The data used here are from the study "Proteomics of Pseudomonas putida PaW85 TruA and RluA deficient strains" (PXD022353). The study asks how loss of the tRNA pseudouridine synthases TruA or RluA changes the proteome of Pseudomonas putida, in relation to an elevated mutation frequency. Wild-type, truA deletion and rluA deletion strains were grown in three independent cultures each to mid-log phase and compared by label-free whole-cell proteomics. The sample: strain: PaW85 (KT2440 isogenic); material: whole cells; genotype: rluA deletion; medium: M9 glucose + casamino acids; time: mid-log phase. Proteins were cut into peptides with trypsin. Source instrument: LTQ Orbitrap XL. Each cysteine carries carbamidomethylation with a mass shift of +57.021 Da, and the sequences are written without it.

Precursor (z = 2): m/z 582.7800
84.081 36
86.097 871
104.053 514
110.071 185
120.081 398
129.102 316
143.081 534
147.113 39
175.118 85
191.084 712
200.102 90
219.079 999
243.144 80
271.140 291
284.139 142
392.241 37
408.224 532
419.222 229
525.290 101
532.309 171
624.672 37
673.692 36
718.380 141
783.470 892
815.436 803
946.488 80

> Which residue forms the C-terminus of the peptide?
Lysine (K)

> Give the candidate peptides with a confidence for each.
SMMPWISANK 0.99

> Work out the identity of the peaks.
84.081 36 imm. K-NH3
86.097 871 imm. L/I
104.053 514 imm. M
110.071 185 ?
120.081 398 ?
129.102 316 y1-H2O
143.081 534 ?
147.113 39 y1
175.118 85 ?
191.084 712 a2
200.102 90 ?
219.079 999 b2
243.144 80 y2-H2O
271.140 291 ?
284.139 142 internal-PW
392.241 37 ?
408.224 532 y7(2+)
419.222 229 y4
525.290 101 ?
532.309 171 y5
624.672 37 ?
673.692 36 ?
718.380 141 y6
783.470 892 ?
815.436 803 y7
946.488 80 y8

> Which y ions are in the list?
y1, y4, y5, y6, y7 and y8.

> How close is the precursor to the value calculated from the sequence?
Expected m/z 582.7806; deviation -1.1 ppm.

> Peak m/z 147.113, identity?
The peak at m/z 147.113 is y1: the last residue (K), charge 1+.